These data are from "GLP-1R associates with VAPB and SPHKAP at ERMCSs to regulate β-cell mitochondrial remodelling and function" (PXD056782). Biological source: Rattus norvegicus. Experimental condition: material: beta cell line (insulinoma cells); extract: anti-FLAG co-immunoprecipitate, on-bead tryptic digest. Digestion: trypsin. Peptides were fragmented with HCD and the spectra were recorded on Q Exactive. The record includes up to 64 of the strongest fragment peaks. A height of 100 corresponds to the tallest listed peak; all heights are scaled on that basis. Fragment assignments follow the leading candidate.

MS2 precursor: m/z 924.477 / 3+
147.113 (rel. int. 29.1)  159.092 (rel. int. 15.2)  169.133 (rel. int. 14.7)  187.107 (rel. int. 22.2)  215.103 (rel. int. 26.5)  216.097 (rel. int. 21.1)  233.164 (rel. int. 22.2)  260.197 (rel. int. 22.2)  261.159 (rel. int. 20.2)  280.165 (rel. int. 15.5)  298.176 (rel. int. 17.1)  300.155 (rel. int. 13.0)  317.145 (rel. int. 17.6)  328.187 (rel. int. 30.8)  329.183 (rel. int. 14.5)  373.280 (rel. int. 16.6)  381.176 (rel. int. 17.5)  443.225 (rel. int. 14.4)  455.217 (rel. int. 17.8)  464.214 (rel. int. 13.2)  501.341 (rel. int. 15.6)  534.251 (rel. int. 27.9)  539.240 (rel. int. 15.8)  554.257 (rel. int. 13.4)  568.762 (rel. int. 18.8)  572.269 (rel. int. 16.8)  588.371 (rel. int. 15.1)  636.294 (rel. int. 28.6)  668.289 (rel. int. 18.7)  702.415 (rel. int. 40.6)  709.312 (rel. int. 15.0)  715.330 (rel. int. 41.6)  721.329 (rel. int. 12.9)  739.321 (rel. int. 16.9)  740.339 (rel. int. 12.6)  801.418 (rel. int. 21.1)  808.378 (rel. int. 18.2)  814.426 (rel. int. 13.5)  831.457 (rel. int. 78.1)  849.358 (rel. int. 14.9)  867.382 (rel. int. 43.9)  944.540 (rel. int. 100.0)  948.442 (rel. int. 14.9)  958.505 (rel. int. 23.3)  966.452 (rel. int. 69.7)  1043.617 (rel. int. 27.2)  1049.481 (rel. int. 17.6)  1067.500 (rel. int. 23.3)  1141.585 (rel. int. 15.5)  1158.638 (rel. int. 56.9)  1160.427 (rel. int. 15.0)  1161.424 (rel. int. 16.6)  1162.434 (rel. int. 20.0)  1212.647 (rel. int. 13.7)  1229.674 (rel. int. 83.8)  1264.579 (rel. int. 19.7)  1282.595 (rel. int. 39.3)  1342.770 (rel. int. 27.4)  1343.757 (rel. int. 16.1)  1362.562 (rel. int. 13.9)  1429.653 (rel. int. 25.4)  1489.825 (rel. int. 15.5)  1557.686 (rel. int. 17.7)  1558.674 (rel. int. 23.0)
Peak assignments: 147.113 = y1, 187.107 = int(DV-CO), 215.103 = int(DV), 216.097 = int(SQ), 233.164 = int(FI-CO), 260.197 = y2, 261.159 = int(FI), 300.155 = int(IAD), 317.145 = int(TSQ), 328.187 = int(DVI), 329.183 = int(QVT), 373.280 = y3, 381.176 = int(PPGE), 443.225 = int(NSQI), 464.214 = int(TSQF), 501.341 = y4, 539.240 = b6, 588.371 = y5, 668.289 = b7, 702.415 = y6, 739.321 = b8, 814.426 = y7-NH3, 831.457 = y7, 867.382 = b9, 944.540 = y8, 948.442 = b10-H2O, 966.452 = b10, 1043.617 = y9, 1049.481 = b11-H2O, 1067.500 = b11, 1158.638 = y10, 1212.647 = y11-NH3, 1229.674 = y11, 1264.579 = b13-H2O, 1282.595 = b13, 1342.770 = y12, 1429.653 = b14, 1489.825 = y13
ID: TGPPGEEAQVTSQFIADVIENSQIIK
ID confidence: high, 99%
Molecular formula: C121H195N31O43
Calculated mass: 2770.4025 Da
Share of listed intensity explained: 69%
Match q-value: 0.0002
Source protein: Exosome complex component RRP43 (Exosc8, A6JVC8)
Organism: Rattus norvegicus
Observed mass: 2770.409 Da